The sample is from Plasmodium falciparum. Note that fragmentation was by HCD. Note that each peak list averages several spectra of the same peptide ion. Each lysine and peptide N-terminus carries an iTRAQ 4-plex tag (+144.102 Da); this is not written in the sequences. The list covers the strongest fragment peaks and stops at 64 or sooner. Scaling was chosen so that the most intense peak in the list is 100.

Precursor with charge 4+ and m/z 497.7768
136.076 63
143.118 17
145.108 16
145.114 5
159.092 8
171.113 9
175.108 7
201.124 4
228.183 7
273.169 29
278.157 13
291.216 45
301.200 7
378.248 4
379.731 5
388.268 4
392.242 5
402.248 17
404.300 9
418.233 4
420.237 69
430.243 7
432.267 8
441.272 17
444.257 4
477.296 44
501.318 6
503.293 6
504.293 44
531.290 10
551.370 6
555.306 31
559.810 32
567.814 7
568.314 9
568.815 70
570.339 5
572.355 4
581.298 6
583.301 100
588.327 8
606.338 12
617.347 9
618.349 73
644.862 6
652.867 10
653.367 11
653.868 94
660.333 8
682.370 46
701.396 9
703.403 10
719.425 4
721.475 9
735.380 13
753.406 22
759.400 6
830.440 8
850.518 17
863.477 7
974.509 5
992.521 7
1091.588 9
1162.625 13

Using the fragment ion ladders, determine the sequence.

The precursor appears at m/z 497.7768 with charge 4+; its neutral mass is 1987.078 Da.

y fragments, read from the C-terminus, starting with one water and one proton (19.018):
y1 291.216: +272.198 = K(+144.10)
y2 477.296: +186.080 = W
y3 606.338: +129.042 = E
y4 735.380: +129.042 = E
MH+ exceeds the last y ion by 1252.71, corresponding to an unread stretch

b ions, from the N-terminus, starting at a proton (1.007):
b1 273.169: +272.162 = Q with the terminal +144.10
b2 420.237: +147.068 = F
b3 583.301: +163.064 = Y
b4 682.370: +99.069 = V
b5 753.406: +71.036 = A

The complement of y 735.380 lies 500.31 from b 753.406: an unread stretch

Putting the steps together: QFYVA{500.31}EEWK. This is not a full sequence.

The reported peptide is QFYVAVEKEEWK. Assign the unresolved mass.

500.31: VEK(+144.10), 500.308 by calculation
Calculated mass 1987.078 Da; observed 1987.078 Da.

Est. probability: 0.99
Peak assignments: 136.076 imm(Y), 143.118 VA-CO internal, 145.108 tag ion, 159.092 imm(W), 171.113 VA internal, 273.169 b1, 291.216 y1, 392.242 a2, 402.248 EK internal, 420.237 b2, 477.296 y2, 501.318 VEK internal, 504.293 y5++, 531.290 EKE internal, 555.306 a3, 559.810 y6-H2O++, 568.815 y6++, 572.355 AVEK internal, 583.301 b3, 588.327 y3-H2O, 606.338 y3, 618.349 y7++, 644.862 y8-H2O++, 653.868 y8++, 660.333 EKEE internal, 682.370 b4, 703.403 y9++, 735.380 y4, 753.406 b5